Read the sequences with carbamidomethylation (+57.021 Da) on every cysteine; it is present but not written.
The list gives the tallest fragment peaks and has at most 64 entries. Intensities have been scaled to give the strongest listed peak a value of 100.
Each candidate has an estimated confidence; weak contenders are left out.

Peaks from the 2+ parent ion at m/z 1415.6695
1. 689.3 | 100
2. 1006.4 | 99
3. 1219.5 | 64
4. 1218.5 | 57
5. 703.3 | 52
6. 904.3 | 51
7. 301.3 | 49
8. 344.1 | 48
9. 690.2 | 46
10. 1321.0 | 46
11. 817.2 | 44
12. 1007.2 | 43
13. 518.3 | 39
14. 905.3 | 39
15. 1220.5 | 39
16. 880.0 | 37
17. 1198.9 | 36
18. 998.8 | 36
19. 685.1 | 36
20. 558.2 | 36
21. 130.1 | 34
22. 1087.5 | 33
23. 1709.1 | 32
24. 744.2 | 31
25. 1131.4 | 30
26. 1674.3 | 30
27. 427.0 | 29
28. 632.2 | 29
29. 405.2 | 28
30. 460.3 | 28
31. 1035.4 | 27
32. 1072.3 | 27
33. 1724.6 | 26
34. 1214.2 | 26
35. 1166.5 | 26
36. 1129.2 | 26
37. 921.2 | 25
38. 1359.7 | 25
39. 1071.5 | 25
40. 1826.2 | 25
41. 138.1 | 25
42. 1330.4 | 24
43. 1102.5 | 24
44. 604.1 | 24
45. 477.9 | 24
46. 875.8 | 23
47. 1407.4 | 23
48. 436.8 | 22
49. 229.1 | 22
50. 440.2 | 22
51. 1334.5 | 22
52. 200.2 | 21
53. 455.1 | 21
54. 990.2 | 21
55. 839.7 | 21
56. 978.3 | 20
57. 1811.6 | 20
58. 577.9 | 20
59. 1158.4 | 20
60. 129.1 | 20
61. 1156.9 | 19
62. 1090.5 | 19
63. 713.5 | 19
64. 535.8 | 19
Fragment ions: {"518.3": "y4", "632.2": "y5", "689.3": "y6", "817.2": "y8", "904.3": "y9", "405.2": "b4", "703.3": "b7", "1006.4": "b9", "1218.5": "b11", "1156.9": "b22(2+)", "129.1": "y1-H2O", "130.1": "y1-NH3", "1071.5": "y11-H2O or b20(2+)", "1334.5": "y13-NH3 or y24-H2O(2+)", "690.2": "y6 iso1", "1007.2": "b9 iso1"}
Shortlist:
1) SGPYGQLFRPDNFVYGQSGAGNNWAK (prob. 0.90)
Formula: C128H180N36O38; Theoretical neutral mass: 2829.3259 Da; Intensity explained: 34%; Bond coverage: 9 of 25; Neutral mass: 2829.324 Da; Residues whose order the peaks leave open: S1-Y4, G5-L7, F8-R9, P10-D11, N12-Q17, G19-A20, N23-K26

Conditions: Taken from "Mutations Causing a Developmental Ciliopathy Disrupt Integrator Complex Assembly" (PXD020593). Species listed for the study: Drosophila melanogaster and Homo sapiens. Recorded for this sample: strain: S2. Digestion: trypsin. Analysis was carried out on Orbitrap Fusion. Fragment masses are of low resolution, good to about 0.5 m/z.